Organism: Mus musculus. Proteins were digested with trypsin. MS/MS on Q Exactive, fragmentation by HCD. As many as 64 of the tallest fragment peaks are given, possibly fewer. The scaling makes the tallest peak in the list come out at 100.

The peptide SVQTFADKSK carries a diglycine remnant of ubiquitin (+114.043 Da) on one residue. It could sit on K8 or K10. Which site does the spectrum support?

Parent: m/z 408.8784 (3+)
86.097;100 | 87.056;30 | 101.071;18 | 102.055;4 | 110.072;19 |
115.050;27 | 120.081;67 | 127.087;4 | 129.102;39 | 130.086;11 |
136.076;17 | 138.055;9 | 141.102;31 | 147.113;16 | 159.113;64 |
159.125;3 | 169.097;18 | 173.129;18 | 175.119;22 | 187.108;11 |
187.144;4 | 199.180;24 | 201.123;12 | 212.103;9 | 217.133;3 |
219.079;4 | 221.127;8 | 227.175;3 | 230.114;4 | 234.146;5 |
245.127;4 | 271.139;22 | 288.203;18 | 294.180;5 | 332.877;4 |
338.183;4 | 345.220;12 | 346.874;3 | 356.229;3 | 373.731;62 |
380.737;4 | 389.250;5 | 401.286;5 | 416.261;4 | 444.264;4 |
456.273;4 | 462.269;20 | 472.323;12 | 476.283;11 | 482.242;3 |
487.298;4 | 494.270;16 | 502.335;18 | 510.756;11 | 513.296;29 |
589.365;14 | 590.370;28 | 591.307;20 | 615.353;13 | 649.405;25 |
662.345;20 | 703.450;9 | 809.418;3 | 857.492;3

The answer is K8, corresponding to SVQTFADK[+114.0429]SK. Checked against y_1 at 147.113 and y_2 at 234.146: K8 fits, no fit for K10.

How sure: 99%
Peak identities:
- imm. Q, 101.071
- imm. F, 120.081
- y_1-H2O, 129.102
- y_1-NH3, 130.086
- y_1, 147.113
- a_2, 159.113
- b_2-H2O, 169.097
- b_2, 187.108
- y_2, 234.146
- y_3, 476.283
- y_8-H2O++, 510.756
- y_4, 591.307
- y_5, 662.345
- y_6, 809.418